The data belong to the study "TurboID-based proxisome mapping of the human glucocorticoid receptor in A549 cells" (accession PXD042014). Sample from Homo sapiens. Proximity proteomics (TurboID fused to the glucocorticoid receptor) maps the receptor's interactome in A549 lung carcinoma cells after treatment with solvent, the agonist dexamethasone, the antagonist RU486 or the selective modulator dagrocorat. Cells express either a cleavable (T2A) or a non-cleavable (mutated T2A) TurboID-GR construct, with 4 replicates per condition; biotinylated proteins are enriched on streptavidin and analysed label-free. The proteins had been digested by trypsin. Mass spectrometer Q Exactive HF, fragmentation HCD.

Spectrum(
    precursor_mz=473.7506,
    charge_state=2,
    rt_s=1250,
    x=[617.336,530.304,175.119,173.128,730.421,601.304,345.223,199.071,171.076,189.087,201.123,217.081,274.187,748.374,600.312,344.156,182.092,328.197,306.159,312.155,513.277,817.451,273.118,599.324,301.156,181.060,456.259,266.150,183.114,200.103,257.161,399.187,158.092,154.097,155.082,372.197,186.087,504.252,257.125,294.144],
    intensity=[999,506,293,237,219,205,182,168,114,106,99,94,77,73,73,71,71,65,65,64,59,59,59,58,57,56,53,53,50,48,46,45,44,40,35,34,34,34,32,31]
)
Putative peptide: ESLSGQAVR (confident, 99%)
Mods: none
Mass error: -1.4 ppm
Bond coverage: 7 of 8
Measured neutral mass: 945.487 Da
Residues whose order the peaks leave open: G5-Q6
Labelled peaks:
* 617.336 = y6
* 530.304 = y5
* 175.119 = y1
* 173.128 = int SL-CO
* 730.421 = y7
* 345.223 = y3
* 199.071 = b2-H2O
* 189.087 = a2
* 201.123 = int SL
* 217.081 = b2
* 274.187 = y2
* 600.312 = y6-NH3
* 344.156 = int SGQA
* 328.197 = y3-NH3
* 312.155 = b3-H2O
* 513.277 = y5-NH3
* 817.451 = y8
* 273.118 = int SGQ
* 599.324 = y6-H2O
* 456.259 = y4-NH3
* 183.114 = int SL-H2O
* 200.103 = int QA
* 257.161 = y2-NH3
* 399.187 = b4-H2O
* 158.092 = y1-NH3
* 186.087 = int GQ
* 257.125 = int GQA